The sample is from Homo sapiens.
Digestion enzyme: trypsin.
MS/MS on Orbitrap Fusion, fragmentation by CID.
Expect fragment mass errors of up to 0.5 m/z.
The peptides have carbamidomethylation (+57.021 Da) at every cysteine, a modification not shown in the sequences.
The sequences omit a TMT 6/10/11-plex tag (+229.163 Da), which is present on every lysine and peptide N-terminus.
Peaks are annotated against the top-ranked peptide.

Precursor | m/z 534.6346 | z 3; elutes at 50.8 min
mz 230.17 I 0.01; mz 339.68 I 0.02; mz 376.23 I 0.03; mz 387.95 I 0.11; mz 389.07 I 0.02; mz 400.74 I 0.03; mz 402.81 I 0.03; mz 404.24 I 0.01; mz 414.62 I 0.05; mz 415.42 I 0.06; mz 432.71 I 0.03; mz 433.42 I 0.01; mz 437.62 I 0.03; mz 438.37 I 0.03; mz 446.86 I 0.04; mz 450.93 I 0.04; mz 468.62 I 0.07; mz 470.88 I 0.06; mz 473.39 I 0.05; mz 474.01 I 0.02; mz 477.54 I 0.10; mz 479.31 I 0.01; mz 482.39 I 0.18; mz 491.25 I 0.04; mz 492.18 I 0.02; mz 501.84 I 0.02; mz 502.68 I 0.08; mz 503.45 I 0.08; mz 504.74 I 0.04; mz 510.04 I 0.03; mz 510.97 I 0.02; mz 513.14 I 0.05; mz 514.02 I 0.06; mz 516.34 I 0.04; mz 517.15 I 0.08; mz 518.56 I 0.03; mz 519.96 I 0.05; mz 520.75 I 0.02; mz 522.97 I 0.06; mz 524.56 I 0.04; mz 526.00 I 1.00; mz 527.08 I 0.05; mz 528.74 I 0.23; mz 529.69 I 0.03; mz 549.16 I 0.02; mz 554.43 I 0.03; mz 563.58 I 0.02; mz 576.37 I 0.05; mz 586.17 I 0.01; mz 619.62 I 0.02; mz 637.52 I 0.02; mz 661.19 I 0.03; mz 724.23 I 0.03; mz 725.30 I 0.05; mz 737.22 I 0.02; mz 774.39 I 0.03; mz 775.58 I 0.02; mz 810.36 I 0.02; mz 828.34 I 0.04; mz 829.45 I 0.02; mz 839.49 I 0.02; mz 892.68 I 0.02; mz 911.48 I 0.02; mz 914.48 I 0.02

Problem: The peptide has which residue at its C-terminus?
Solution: Lysine, symbol K.

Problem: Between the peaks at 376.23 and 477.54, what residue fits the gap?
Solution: The residue matching the gap of 101.31 is threonine (T), residue mass 101.05.

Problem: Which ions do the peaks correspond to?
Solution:
  376.23 y1
  387.95 y5 2+
  477.54 y2
  576.37 y3
  774.39 y5
  775.58 y5 M+1
  828.34 b6
  829.45 b6 M+1

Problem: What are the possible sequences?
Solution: ETSHGSPTVTK
Match confidence: highly likely
Lower-ranked matches: none found